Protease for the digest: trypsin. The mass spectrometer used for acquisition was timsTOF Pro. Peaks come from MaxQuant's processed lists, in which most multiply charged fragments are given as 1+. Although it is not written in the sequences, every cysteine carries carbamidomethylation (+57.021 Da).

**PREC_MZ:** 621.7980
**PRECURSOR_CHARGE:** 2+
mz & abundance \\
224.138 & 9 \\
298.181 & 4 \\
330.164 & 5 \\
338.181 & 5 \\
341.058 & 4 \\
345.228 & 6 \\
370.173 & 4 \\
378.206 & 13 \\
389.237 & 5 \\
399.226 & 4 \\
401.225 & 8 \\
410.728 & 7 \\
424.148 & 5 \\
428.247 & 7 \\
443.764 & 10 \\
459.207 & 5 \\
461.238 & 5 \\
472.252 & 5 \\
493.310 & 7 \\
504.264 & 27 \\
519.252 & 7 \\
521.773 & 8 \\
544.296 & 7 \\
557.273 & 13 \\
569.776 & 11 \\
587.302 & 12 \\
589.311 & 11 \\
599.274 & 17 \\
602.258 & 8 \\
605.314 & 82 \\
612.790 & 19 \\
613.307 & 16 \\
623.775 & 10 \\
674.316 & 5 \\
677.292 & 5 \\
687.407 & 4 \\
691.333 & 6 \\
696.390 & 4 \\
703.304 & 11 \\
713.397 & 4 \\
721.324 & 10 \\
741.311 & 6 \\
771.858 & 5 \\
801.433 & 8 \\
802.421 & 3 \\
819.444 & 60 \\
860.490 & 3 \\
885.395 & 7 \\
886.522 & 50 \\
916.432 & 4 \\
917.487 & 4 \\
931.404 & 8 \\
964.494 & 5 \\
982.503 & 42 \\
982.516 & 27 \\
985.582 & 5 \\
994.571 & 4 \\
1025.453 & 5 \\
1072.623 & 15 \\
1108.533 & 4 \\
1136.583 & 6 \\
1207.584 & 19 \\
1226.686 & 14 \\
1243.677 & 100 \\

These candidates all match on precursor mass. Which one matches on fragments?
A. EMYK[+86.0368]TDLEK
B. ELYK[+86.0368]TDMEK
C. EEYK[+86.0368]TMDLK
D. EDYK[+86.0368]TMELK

A.

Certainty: 0.90
Annotation:
y3+	389.237
y4+	504.264
y5+	605.314
y6+	819.444
y7+	982.503
y8++	557.273
b3+	424.148
b5++	370.173
y5-H2O+	587.302
y6-H2O+	801.433
y6-NH3+	802.421
y6-H2O++	401.225
y7-H2O+	964.494
b5-H2O+	721.324
p-H2O++	612.790
TDL internal	330.164
TDLE internal	459.207
K[+86.0368]TDL internal	544.296